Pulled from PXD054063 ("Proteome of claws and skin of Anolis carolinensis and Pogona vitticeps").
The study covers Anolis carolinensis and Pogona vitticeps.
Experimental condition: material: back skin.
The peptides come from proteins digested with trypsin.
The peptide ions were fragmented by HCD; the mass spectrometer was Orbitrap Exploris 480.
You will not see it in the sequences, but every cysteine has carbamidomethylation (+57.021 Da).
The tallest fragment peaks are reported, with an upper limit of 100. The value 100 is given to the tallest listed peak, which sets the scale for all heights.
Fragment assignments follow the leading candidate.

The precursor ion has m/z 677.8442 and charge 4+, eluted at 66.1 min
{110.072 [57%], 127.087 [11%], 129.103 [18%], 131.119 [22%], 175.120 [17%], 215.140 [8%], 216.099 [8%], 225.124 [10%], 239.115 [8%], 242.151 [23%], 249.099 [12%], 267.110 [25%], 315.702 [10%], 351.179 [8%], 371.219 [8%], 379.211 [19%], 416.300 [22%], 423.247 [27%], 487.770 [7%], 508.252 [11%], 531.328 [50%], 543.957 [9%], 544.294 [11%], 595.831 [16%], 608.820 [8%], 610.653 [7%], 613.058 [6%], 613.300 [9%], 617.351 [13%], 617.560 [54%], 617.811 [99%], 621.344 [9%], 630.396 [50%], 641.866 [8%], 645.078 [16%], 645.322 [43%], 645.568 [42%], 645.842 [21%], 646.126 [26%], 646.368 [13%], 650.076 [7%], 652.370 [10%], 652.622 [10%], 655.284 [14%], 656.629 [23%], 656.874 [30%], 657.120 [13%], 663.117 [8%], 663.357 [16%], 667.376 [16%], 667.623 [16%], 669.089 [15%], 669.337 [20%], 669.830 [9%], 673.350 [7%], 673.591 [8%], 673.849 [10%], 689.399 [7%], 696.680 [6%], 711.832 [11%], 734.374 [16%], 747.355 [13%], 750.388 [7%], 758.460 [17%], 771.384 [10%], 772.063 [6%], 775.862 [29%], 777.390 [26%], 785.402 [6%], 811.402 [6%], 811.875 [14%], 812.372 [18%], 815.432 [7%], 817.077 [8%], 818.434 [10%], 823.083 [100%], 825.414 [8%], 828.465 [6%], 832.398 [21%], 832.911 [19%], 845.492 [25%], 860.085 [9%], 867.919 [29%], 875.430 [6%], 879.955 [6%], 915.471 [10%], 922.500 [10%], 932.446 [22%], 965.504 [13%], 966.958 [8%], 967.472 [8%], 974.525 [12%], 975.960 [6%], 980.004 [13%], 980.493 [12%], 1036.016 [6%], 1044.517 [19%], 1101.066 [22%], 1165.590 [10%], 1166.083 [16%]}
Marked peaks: y1 (175.12), y3 (416.30), y4 (531.33), y5 (630.40), y5++ (315.70), y6 (758.46), y7 (845.49), y7++ (423.25), y8 (974.53), y8++ (487.77), y14++ (815.43), y14+++ (543.96), y15++ (879.96), y16++ (915.47), y16+++ (610.65), y17++ (980.00), y18++ (1044.52), y18+++ (696.68), y19++ (1101.07), y19+++ (734.37), y20++ (1165.59), y20+++ (777.39), y21+++ (823.08), y21++++ (617.56), b2 (242.15), b3 (379.21), b4 (508.25), b5 (621.34), b6 (750.39), b13++ (775.86), b14++ (832.40), b15++ (867.92), b16++ (932.45), b17++ (975.96), y6-NH3++ (371.22), y7-NH3 (828.47), y18-NH3++ (1036.02), b2-NH3 (225.12), b17-H2O++ (966.96), p-H2O++++ (673.35), p-NH3++++ (673.59), int(SQ) (216.10), int(HE-CO) (239.12), int(HE-H2O) (249.10), int(HE) (267.11), imm. H (110.07), y14+++ isotope (544.29), y21++++ isotope (617.81), y20++ isotope (1166.08)
Candidate peptides:
  IQHELEEAEERADIAESQVN(deam)KLR (prob. 98%)
Modifications: deamidation on N20 | Theoretical neutral mass: 2707.3413 Da | Precursor error: +2.4 ppm | Explained intensity: 59% | Backbone bonds with an ion: 17 of 22 | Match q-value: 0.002 | Precursor neutral mass: 2707.348 Da | Residues the ladder does not order: I1-Q2, E10-D13, K21-L22